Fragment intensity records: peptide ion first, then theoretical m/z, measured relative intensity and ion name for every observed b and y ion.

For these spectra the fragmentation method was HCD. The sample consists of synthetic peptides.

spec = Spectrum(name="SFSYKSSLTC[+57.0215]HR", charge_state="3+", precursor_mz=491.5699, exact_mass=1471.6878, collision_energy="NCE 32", peaks={156.5926: (205, "y2 2+"), 175.1190: (2488, "y1"), 235.1077: (3384, "b2"), 236.6079: (501, "y3 2+"), 287.1317: (1071, "y4 2+"), 312.1779: (1686, "y2"), 322.1397: (551, "b3"), 343.6738: (365, "y5 2+"), 387.1898: (184, "y6 2+"), 430.7058: (762, "y7 2+"), 472.2085: (4126, "y3"), 494.7533: (5698, "y8 2+"), 573.2562: (6846, "y4"), 576.2849: (1820, "y9 2+"), 613.2980: (189, "b5"), 619.8010: (7998, "y10 2+"), 686.3403: (1825, "y5"), 693.3351: (955, "y11 2+"), 700.3301: (229, "b6"), 773.3723: (3494, "y6"), 787.3621: (600, "b7"), 860.4043: (10000, "y7"), 900.4462: (234, "b8"), 988.4993: (1887, "y8"), 1238.5946: (82, "y10")})

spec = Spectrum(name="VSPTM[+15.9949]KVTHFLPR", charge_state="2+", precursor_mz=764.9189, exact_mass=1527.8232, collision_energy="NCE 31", peaks={175.1190: (2275, "y1"), 272.1717: (2333, "y2"), 385.2558: (1036, "y3"), 572.8184: (1059, "y9 2+"), 623.3423: (880, "y10 2+"), 669.3831: (1647, "y5"), 671.8687: (10000, "y11 2+"), 715.3846: (2035, "y12 2+"), 770.4308: (4292, "y6"), 869.4992: (4141, "y7"), 997.5942: (2395, "y8"), 1144.6295: (889, "y9"), 1342.7300: (612, "y11")})

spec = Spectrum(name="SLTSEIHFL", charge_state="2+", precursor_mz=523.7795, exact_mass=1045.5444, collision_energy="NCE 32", peaks={132.1019: (7695, "y1"), 201.1234: (8242, "b2"), 279.1703: (2020, "y2"), 302.1711: (1448, "b3"), 416.2292: (9663, "y3"), 458.2322: (660, "b8 2+"), 529.3133: (2419, "y4"), 658.3559: (1776, "y5"), 745.3879: (5151, "y6"), 846.4356: (10000, "y7")})

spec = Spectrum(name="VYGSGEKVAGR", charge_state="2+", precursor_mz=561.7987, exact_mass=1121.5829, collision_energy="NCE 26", peaks={175.1190: (443, "y1"), 232.1404: (439, "y2"), 263.1390: (2433, "b2"), 303.1775: (862, "y3"), 320.1605: (602, "b3"), 358.7061: (144, "y7 2+"), 402.2221: (1208, "y8 2+"), 407.1925: (157, "b4"), 430.7329: (8652, "y9 2+"), 512.2645: (10000, "y10 2+"), 530.3409: (1293, "y5"), 593.2566: (239, "b6"), 659.3835: (554, "y6"), 716.4050: (1628, "y7"), 721.3515: (229, "b7"), 803.4370: (991, "y8"), 820.4199: (763, "b8"), 860.4584: (8794, "y9"), 891.4570: (205, "b9"), 1023.5218: (818, "y10")})

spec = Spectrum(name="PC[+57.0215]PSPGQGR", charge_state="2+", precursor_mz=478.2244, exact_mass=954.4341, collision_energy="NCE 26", peaks={258.0907: (6074, "b2"), 349.6826: (704, "y7 2+"), 429.6980: (1573, "y8 2+"), 514.2732: (567, "y5"), 601.3052: (222, "y6"), 698.3580: (10000, "y7")})

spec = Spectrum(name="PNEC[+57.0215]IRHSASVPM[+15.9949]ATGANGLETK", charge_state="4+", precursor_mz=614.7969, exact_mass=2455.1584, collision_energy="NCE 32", peaks={147.1128: (5127, "y1"), 212.1030: (2554, "b2"), 248.1605: (3486, "y2"), 341.1456: (982, "b3"), 377.2031: (1031, "y3"), 450.2191: (853, "b12 3+"), 454.2138: (832, "b7 2+"), 497.7298: (1259, "b8 2+"), 533.2484: (1952, "b9 2+"), 547.3086: (1832, "y5"), 576.7643: (8247, "b10 2+"), 599.2786: (1028, "b17 3+"), 603.2952: (2515, "y12 2+"), 614.9758: (1147, "y18 3+"), 626.2986: (10000, "b11 2+"), 656.3001: (822, "b19 3+"), 661.3515: (5034, "y6"), 674.8250: (1515, "b12 2+"), 696.3454: (1633, "y14 2+"), 732.3887: (1959, "y7"), 748.3427: (2986, "b13 2+"), 770.3614: (1321, "b6"), 789.4101: (6577, "y8"), 890.4578: (2229, "y9")})

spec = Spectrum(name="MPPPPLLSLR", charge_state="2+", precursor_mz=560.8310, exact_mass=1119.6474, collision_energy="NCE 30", peaks={175.1190: (461, "y1"), 229.1005: (1227, "b2"), 326.1533: (1228, "b3"), 349.7316: (573, "y6 2+"), 398.2580: (3765, "y7 2+"), 423.2061: (50, "b4"), 446.7844: (4768, "y8 2+"), 488.3191: (234, "y4"), 495.3108: (3921, "y9 2+"), 601.4032: (80, "y5"), 698.4559: (1487, "y6"), 795.5087: (2810, "y7"), 892.5615: (10000, "y8"), 989.6143: (760, "y9")})

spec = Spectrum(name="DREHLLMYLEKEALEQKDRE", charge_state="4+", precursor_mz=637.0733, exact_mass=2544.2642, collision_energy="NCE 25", peaks={148.0604: (7163, "y1"), 304.1616: (1553, "y2"), 326.1641: (5410, "b5 2+"), 338.1747: (4519, "y5 2+"), 382.7061: (9570, "b6 2+"), 402.6960: (887, "y6 2+"), 419.1885: (1373, "y3"), 448.2263: (3518, "b7 2+"), 494.7565: (1204, "y8 2+"), 496.5948: (1034, "y12 3+"), 529.7581: (4897, "b8 2+"), 538.2368: (4099, "b4"), 547.2834: (1383, "y4"), 550.9493: (1262, "y13 3+"), 559.2778: (2167, "y9 2+"), 586.3000: (2018, "b9 2+"), 594.6295: (1703, "y14 3+"), 623.3253: (4609, "y10 2+"), 632.3242: (6875, "y15 3+"), 650.8214: (1205, "b10 2+"), 651.3209: (5010, "b5"), 670.0189: (1418, "y16 3+"), 675.3420: (2230, "y5"), 687.8466: (3928, "y11 2+"), 744.3887: (5825, "y12 2+"), 764.4050: (1699, "b6"), 825.9203: (9106, "y13 2+"), 891.4406: (10000, "y14 2+"), 935.9720: (2976, "b15 2+"), 947.9826: (2769, "y15 2+"), 1058.5088: (1261, "b8")})

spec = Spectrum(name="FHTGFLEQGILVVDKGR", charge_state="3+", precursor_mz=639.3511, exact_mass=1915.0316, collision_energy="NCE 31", peaks={175.1190: (1613, "y1"), 180.6213: (283, "y3 2+"), 232.1404: (866, "y2"), 285.1346: (8672, "b2"), 287.6690: (1017, "y5 2+"), 337.2032: (1896, "y6 2+"), 360.2354: (6084, "y3"), 386.1823: (1500, "b3"), 393.7452: (1855, "y7 2+"), 416.7030: (514, "b7 2+"), 443.2037: (192, "b4"), 450.2873: (453, "y8 2+"), 475.2623: (3572, "y4"), 478.7980: (762, "y9 2+"), 480.7323: (253, "b8 2+"), 509.2431: (1405, "b9 2+"), 542.8273: (347, "y10 2+"), 565.7851: (426, "b10 2+"), 574.3307: (7871, "y5"), 590.2722: (712, "b5"), 607.3486: (670, "y11 2+"), 622.3271: (374, "b11 2+"), 663.8906: (525, "y12 2+"), 673.3992: (8687, "y6"), 703.3562: (1989, "b6"), 765.9355: (1234, "y14 2+"), 786.4832: (10000, "y7"), 816.4594: (2781, "y15 2+"), 832.3988: (1613, "b7"), 884.9888: (480, "y16 2+"), 899.5673: (927, "y8"), 956.5887: (3726, "y9"), 960.4574: (676, "b8"), 1017.4789: (6377, "b9"), 1084.6473: (1255, "y10"), 1130.5629: (1661, "b10"), 1213.6899: (753, "y11"), 1243.6470: (559, "b11")})

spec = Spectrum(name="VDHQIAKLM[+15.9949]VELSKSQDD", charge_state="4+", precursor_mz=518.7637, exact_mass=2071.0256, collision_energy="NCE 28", peaks={134.0448: (10000, "y1"), 215.1026: (317, "b2"), 249.0717: (2864, "y2"), 297.1557: (300, "b5 2+"), 340.1483: (292, "y6 2+"), 351.5234: (1741, "b9 3+"), 352.1616: (1478, "b3"), 377.1303: (282, "y3"), 384.5462: (1052, "b10 3+"), 396.6903: (709, "y7 2+"), 427.5604: (1920, "b11 3+"), 453.2638: (1155, "b8 2+"), 464.1623: (891, "y4"), 470.2378: (498, "y12 3+"), 480.2201: (1653, "b4"), 526.7815: (8794, "b9 2+"), 576.3157: (9922, "b10 2+"), 592.2573: (2004, "y5"), 593.3042: (2311, "b5"), 608.6610: (500, "b16 3+"), 640.8370: (6562, "b11 2+"), 647.0033: (4641, "b17 3+"), 658.3264: (2004, "y17 3+"), 664.3413: (2429, "b6"), 679.2893: (8286, "y6"), 697.3790: (2042, "b12 2+"), 740.3716: (1111, "y13 2+"), 740.8951: (506, "b13 2+"), 792.3734: (6387, "y7"), 921.4160: (578, "y8")})

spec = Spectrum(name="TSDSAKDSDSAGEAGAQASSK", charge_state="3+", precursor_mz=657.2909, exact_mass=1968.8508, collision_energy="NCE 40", peaks={147.1128: (1230, "y1"), 161.0921: (3572, "y3 2+"), 189.0870: (2964, "b2"), 234.1448: (1702, "y2"), 321.1768: (3872, "y3"), 392.2140: (4207, "y4"), 497.7016: (1183, "b10 2+"), 520.2725: (2275, "y5"), 591.3097: (2925, "y6"), 648.3311: (10000, "y7"), 719.3682: (7646, "y8"), 905.4323: (3132, "y10"), 907.3640: (2247, "b9"), 994.3960: (1772, "b10")})

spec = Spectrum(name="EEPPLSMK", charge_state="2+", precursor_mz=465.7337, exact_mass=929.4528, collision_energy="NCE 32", peaks={147.1128: (1423, "y1"), 259.0925: (911, "b2"), 278.1533: (496, "y2"), 288.1647: (971, "y5 2+"), 336.6911: (8535, "y6 2+"), 365.1853: (2023, "y3"), 478.2694: (963, "y4"), 575.3221: (7593, "y5"), 672.3749: (10000, "y6")})

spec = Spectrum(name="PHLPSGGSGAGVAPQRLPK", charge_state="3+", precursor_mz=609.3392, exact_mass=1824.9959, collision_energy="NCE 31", peaks={147.1128: (735, "y1"), 235.1190: (7905, "b2"), 244.1656: (956, "y2"), 348.2030: (1782, "b3"), 357.2496: (71, "y3"), 369.7347: (990, "y6 2+"), 395.6957: (126, "b9 2+"), 405.2532: (567, "y7 2+"), 431.2143: (215, "b10 2+"), 454.7874: (103, "y8 2+"), 459.7250: (659, "b11 2+"), 483.2982: (236, "y9 2+"), 509.2592: (242, "b12 2+"), 513.3508: (127, "y4"), 518.8167: (82, "y10 2+"), 544.7778: (83, "b13 2+"), 589.3093: (75, "b6"), 646.3307: (121, "b7"), 647.8649: (445, "y14 2+"), 691.3810: (611, "y15 2+"), 733.3628: (145, "b8"), 738.4621: (2864, "y6"), 739.9073: (10000, "y16 2+"), 790.3842: (409, "b9"), 791.9261: (294, "b17 2+"), 796.4493: (2996, "y17 2+"), 809.4992: (1406, "y7"), 861.4213: (247, "b10"), 864.9788: (136, "y18 2+"), 908.5676: (136, "y8"), 918.4428: (1221, "b11"), 965.5891: (525, "y9"), 1017.5112: (238, "b12"), 1036.6262: (78, "y10"), 1088.5483: (110, "b13"), 1093.6477: (96, "y11"), 1237.7012: (61, "y13"), 1294.7227: (66, "y14"), 1381.7546: (146, "y15"), 1478.8074: (59, "y16")})